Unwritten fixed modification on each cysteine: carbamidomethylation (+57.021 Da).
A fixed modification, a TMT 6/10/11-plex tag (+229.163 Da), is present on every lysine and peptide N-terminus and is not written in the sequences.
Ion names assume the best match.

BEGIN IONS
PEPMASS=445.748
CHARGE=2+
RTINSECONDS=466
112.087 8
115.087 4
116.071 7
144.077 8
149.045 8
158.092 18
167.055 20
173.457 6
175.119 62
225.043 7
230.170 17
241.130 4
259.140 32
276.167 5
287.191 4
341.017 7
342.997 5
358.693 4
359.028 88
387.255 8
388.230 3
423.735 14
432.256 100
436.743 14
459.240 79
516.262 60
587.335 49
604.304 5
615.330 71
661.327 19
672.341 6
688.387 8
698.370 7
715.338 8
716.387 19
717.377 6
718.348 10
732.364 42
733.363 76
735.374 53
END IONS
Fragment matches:
175.119 y1
276.167 y2
432.256 y4
604.304 y6
287.191 b1
459.240 b3
516.262 b4
615.330 b5
158.092 y1-NH3
259.140 y2-NH3
698.370 b6-H2O
587.335 a5
436.743 prec-H2O^2
112.087 immonium R-NH3
230.170 tag ion
Possible identities:
1. GGDGVTR	99%
Modified residues: only the fixed ones
Elemental formula: C33[13C]4H64N11[15N]O13
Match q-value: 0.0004
From protein: 5-oxoprolinase (OPLAH, O14841)
Residues: 1176-1182
Organism: Homo sapiens
Precursor neutral mass: 889.481 Da
Residues whose order the peaks leave open: G2-D3

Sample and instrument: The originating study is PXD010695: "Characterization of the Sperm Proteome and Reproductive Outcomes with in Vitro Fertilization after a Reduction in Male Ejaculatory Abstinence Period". organism=Homo sapiens. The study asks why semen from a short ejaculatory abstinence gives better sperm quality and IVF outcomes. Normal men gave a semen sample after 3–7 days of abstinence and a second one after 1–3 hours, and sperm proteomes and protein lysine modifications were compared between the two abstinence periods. Sample conditions: material: sperm from semen; clinical group: normal. The protease here was trypsin. Setup: Orbitrap Fusion, HCD.